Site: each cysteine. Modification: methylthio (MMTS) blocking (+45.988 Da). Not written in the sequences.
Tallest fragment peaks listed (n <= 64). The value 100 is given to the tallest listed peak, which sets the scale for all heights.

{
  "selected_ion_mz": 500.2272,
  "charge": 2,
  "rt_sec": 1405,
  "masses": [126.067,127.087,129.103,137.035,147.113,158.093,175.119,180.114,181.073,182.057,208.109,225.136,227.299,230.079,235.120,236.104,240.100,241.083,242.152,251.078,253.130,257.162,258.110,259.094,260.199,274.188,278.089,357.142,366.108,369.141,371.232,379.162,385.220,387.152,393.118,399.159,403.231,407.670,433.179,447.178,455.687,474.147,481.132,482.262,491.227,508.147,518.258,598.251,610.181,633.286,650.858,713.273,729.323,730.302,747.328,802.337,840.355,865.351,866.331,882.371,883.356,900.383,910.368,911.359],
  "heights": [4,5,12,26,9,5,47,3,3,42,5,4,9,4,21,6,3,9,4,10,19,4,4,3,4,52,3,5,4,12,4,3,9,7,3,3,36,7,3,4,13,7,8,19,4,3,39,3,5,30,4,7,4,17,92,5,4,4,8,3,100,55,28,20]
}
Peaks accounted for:
* 175.119 = y1
* 274.188 = y2
* 403.231 = y3
* 518.258 = y4
* 633.286 = y5
* 747.328 = y6
* 900.383 = y7
* 253.130 = b2
* 158.093 = y1-NH3
* 257.162 = y2-NH3
* 385.220 = y3-H2O
* 729.323 = y6-H2O
* 730.302 = y6-NH3
* 882.371 = y7-H2O
* 883.356 = y7-NH3
* 235.120 = b2-H2O
* 225.136 = a2
* 491.227 = parent-H2O++
* 230.079 = internal ND
* 474.147 = internal NDDE
Putative peptide: VH[Oxidation]NDDEVR
Estimated confidence: 0.90
Mods: oxidation on H2; Precursor error: -1.9 ppm; Explained intensity: 61%; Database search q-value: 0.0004; Stretches of unproven order: none

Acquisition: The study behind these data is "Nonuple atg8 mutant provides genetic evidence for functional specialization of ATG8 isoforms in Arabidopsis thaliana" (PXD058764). Sample organism: Arabidopsis thaliana. The sample: strain: Col-0; material: seedlings, 7-day-old; extract: streptavidin pull-down of biotinylated proteins, on-bead trypsin digest. Digestion protease: trypsin. These are HCD spectra acquired on Orbitrap Exploris 480.